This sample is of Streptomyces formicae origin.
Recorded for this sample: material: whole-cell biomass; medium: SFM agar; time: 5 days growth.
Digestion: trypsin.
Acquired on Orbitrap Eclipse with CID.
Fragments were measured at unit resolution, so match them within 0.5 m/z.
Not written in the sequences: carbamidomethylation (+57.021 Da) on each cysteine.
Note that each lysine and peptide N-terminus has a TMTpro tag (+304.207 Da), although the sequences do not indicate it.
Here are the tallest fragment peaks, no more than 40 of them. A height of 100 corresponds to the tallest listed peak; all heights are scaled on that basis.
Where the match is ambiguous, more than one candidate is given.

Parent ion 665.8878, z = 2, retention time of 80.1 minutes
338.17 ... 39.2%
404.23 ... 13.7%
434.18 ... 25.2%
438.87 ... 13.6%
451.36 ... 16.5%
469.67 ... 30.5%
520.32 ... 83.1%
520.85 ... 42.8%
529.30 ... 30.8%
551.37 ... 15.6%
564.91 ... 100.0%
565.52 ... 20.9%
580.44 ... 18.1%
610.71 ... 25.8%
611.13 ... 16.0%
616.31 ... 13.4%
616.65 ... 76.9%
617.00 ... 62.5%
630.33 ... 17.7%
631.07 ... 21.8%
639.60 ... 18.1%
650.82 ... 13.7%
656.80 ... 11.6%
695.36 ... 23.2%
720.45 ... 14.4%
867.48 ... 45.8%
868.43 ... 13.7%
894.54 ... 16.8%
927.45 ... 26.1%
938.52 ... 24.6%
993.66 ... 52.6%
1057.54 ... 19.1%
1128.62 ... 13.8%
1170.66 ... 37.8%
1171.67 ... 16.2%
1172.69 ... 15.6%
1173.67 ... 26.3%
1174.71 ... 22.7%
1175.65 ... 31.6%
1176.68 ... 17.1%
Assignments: 338.17 = y2 | 404.23 = b1 | 616.65 = b3 | 656.80 = precursor-H2O++ | 927.45 = y7 | 993.66 = b6
Best match: VVIFTEYR
Chance of being right: 0.90
Not ruled out: none
PTMs: only the fixed ones | Chemical formula: C57[13C]7H100N12[15N]2O16 | Theoretical neutral mass: 1329.7617 Da | Precursor error: -0.5 ppm | Share of listed intensity explained: 19% | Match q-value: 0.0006 | Protein: Helicase-like (KY5_6034, A0A291QHH6) | Location: 550-557 | Neutral mass: 1329.761 Da | Residues whose order the peaks leave open: V2-I3, F4-E6, Y7-R8